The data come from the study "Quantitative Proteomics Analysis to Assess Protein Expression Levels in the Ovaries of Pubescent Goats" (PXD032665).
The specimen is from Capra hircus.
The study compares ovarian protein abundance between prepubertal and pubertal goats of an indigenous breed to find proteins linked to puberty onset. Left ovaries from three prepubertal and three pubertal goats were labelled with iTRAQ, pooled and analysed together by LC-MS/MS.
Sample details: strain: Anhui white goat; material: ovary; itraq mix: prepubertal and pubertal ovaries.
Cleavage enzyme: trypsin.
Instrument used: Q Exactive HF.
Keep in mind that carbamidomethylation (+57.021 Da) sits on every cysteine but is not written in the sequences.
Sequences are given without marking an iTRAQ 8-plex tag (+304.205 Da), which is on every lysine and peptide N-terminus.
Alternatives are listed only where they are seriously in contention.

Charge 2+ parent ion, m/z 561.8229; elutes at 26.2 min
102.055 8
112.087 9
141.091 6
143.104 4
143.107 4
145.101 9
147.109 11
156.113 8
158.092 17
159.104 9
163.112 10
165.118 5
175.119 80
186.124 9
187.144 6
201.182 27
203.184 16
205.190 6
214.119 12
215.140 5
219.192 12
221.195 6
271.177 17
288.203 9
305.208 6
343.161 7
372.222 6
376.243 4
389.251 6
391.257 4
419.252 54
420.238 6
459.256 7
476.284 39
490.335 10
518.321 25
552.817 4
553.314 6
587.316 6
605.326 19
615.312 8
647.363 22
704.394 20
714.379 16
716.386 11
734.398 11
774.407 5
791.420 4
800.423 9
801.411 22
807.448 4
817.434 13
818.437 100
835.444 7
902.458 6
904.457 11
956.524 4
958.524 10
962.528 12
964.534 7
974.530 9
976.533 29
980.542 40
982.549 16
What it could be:
1. NVESTLR (0.99)
Mods: only the fixed ones | Molecular formula: C40[13C]7H83N14[15N]O16 | Theoretical neutral mass: 1121.6347 Da | Precursor mass error: -3.1 ppm | Intensity explained: 47% | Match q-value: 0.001 | Protein match: Rho-associated protein kinase (ROCK2, A0A452EFS7) | Protein's organism: Capra hircus | Order taken from the database: none
Matched peaks:
ion	m/z
y1	175.119
y2	288.203
y3	389.251
y4	476.284
y5	605.326
y6	704.394
b1	419.252
b2	518.321
b3	647.363
b4	734.398
b5	835.444
y1-NH3	158.092
y2-NH3	271.177
y3-NH3	372.222
y4-NH3	459.256
y5-H2O	587.316
b4-H2O	716.386
b5-H2O	817.434
a1	391.257
a2	490.335
a5	807.448
precursor-H2O 2+	552.817
precursor-NH3 2+	553.314
int(TL-CO)	187.144
int(TL)	215.140
Imm-E	102.055
Imm-R-NH3	112.087